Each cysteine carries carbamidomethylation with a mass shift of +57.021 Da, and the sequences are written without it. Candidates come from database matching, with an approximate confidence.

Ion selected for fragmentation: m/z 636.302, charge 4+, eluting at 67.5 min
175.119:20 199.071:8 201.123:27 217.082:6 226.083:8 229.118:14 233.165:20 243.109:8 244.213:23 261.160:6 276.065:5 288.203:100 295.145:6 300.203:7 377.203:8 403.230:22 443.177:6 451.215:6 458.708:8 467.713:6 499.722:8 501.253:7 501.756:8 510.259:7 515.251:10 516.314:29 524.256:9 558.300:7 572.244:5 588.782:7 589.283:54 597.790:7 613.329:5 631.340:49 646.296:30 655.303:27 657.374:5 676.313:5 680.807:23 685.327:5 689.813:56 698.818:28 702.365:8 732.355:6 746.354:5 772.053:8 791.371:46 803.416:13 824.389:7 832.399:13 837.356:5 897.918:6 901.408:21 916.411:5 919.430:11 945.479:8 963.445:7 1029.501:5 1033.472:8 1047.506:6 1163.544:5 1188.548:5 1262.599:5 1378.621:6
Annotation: 175.119 -> y(1), 288.203 -> y(2), 403.230 -> y(3), 516.314 -> y(4), 631.340 -> y(5), 791.371 -> y(6), 919.430 -> y(7), 1033.472 -> y(8), 217.082 -> b(2), 467.713 -> b(8)^2, 1047.506 -> b(9), 524.256 -> b(9)^2, 597.790 -> b(10)^2, 655.303 -> b(11)^2, 698.818 -> b(12)^2, 613.329 -> y(5)-H2O, 451.215 -> y(7)-H2O^2, 199.071 -> b(2)-H2O, 916.411 -> b(8)-H2O, 458.708 -> b(8)-H2O^2, 1029.501 -> b(9)-H2O, 515.251 -> b(9)-H2O^2, 588.782 -> b(10)-H2O^2, 646.296 -> b(11)-H2O^2, 1378.621 -> b(12)-H2O, 689.813 -> b(12)-H2O^2, 746.354 -> b(13)-H2O^2, 201.123 -> internal-SL, 229.118 -> internal-DL, 233.165 -> internal-LF-CO, 243.109 -> internal-NQ, 261.160 -> internal-LF, 276.065 -> internal-CD
Possible identities:
1. ESLGIHHCLFDSINQCDLDLR [99%]
Mods: only the fixed ones; Chemical formula: C107H168N32O36S2; Intensity explained: 66%; Cleavages seen: 14 of 20; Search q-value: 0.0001; Species: Entamoeba histolytica; Observed mass: 2541.179 Da; Stretches of unproven order: E1-S2, L3-C8

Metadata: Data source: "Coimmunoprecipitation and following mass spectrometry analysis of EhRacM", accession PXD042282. The sample was taken from Entamoeba histolytica HM-1:IMSS. Sample conditions: strain: HM-1:IMSS; material: trophozoites; genotype: empty vector (pEhEx-HA mock); treatment: DSP crosslinking; medium: BIS medium; extract: anti-HA co-immunoprecipitation eluate. Proteins were proteolysed with trypsin. The experiment used Orbitrap Fusion Lumos as its mass spectrometer.